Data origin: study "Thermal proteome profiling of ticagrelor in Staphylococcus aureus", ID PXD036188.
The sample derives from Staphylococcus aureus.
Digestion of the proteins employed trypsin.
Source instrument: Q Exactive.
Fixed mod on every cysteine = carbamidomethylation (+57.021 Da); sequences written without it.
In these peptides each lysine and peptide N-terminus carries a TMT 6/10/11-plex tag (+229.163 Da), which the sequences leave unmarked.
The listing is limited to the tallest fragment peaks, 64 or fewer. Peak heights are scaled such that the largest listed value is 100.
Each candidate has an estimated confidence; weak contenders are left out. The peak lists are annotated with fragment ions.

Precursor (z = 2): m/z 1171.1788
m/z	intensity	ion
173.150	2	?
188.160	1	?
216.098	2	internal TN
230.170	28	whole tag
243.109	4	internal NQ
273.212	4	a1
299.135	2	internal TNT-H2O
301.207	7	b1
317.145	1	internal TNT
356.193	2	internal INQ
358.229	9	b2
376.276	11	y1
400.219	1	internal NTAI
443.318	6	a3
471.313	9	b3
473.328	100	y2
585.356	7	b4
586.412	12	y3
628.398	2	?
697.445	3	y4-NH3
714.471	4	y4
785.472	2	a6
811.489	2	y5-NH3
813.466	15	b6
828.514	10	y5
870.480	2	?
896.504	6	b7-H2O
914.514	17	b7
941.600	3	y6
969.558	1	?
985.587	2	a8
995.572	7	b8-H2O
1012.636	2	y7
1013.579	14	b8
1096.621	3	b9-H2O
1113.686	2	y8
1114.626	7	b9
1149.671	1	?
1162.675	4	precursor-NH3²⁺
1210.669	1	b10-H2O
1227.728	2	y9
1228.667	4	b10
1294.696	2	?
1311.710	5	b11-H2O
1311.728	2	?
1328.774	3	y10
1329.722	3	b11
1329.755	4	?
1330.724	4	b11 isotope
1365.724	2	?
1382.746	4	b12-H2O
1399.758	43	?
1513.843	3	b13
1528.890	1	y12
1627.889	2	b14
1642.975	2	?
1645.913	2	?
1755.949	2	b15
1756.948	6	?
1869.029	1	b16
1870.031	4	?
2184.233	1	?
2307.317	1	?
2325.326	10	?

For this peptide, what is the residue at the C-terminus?
The residue is lysine (K).

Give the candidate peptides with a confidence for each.
1. AGINDITVTNTAINQLPK	99%

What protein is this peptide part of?
PTS system mannitol-specific EIICB component (mtlA, Q99SA3), residues 446 to 463.